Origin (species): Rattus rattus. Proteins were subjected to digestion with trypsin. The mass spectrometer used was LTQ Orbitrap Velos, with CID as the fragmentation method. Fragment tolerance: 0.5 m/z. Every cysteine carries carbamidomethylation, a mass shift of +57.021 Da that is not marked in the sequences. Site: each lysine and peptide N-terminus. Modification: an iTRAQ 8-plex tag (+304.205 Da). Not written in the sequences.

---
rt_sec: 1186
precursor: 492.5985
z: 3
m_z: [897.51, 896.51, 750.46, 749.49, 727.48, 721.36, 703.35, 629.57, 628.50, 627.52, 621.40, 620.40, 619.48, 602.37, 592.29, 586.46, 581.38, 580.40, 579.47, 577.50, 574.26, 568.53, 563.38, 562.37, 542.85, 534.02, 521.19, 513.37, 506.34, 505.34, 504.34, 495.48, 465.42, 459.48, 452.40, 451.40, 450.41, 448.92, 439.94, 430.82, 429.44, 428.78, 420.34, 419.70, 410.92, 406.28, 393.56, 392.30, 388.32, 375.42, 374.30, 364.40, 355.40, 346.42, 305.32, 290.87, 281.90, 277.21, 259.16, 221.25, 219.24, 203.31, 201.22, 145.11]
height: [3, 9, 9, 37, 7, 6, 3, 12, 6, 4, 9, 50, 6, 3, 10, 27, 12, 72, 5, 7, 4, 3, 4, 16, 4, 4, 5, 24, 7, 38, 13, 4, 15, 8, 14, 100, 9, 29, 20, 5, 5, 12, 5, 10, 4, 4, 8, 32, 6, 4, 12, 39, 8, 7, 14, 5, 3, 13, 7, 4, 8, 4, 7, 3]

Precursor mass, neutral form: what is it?
1474.774 Da; that is (m/z − 1.00728) times 3.

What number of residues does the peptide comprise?
It contains 7 residues.

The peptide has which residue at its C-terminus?
Lysine [K].

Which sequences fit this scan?
SLDEM(ox)EK [99%]

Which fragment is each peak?
451.40: y1 | 580.40: y2 | 727.48: y3 | 428.78: y4^2 | 542.85: y6^2 | 392.30: b1 | 505.34: b2 | 620.40: b3 | 749.49: b4 | 896.51: b5 | 448.92: b5^2 | 513.37: b6^2 | 562.37: y2-H2O | 602.37: b3-H2O | 439.94: b5-H2O^2 | 504.34: b6-H2O^2 | 364.40: y3^2 or a1 | 452.40: y1 iso1 | 506.34: b2 iso1 | 581.38: y2 iso1 | 621.40: b3 iso1 | 750.46: b4 iso1 | 897.51: b5 iso1

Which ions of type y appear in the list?
y1, y2, y3, y4 and y6.